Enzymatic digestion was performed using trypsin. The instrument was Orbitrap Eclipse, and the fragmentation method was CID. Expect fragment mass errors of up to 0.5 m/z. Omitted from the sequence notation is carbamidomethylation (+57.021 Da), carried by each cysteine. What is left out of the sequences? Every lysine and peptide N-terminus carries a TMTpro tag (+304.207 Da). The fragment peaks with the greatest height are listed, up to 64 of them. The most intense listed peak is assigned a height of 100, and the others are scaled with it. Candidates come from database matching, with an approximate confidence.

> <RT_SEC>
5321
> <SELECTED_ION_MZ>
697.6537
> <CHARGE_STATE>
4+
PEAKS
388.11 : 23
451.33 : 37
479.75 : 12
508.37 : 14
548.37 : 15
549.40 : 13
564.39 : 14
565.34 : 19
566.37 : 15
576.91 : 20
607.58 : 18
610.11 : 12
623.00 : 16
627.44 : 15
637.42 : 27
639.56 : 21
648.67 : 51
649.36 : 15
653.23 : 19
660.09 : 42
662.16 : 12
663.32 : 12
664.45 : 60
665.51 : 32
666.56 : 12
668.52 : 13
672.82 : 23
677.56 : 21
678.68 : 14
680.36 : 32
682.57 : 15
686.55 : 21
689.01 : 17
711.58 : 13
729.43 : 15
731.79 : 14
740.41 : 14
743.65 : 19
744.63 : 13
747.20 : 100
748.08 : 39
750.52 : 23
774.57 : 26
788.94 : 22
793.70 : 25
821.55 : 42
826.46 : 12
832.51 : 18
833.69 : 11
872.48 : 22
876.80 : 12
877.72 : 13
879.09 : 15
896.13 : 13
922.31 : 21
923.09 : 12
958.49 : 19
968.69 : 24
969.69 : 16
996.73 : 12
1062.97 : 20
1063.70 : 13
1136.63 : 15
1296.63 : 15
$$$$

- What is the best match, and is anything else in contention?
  {"LFVPALDKPETDLLSHLDR": 0.98}

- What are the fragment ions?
  565.34 [b(2)], 576.91 [y(12)^3], 627.44 [y(5)], 648.67 [y(11)^2], 664.45 [b(3)], 665.51 [b(3)+i], 740.41 [y(6)], 747.20 [b(8)^2], 832.51 [b(5)], 833.69 [b(5)+i], 922.31 [y(13)^2], 1062.97 [y(16)^2]